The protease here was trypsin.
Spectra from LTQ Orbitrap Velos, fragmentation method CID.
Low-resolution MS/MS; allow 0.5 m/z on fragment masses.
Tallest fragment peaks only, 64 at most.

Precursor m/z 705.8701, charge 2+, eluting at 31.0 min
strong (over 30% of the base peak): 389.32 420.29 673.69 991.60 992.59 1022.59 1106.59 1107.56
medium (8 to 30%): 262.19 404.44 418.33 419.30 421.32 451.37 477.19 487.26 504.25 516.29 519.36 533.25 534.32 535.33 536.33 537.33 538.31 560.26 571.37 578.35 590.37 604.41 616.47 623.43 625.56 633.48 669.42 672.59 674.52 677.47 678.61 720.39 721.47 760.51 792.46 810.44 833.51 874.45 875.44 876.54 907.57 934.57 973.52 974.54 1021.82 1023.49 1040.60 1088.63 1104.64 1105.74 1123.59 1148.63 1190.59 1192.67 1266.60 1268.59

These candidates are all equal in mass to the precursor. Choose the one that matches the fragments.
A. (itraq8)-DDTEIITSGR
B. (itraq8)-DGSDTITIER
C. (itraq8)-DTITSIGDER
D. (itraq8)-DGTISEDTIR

Candidate D. The b and y ion matches total 5 for A, 5 for B, 6 for C and 13 for D.

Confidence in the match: almost certain, 99%
Marked peaks: y3 (389.32), y4 (504.25), y5 (633.48), y6 (720.39), y7 (833.51), y8 (934.57), y9 (991.60), b1 (420.29), b2 (477.19), b3 (578.35), b6 (907.57), b7 (1022.59), b8 (1123.59), y9-H2O (973.52), b3-H2O (560.26), b5-H2O (760.51), b1 isotope (421.32), y6 isotope (721.47), y9 isotope (992.59), b7 isotope (1023.49)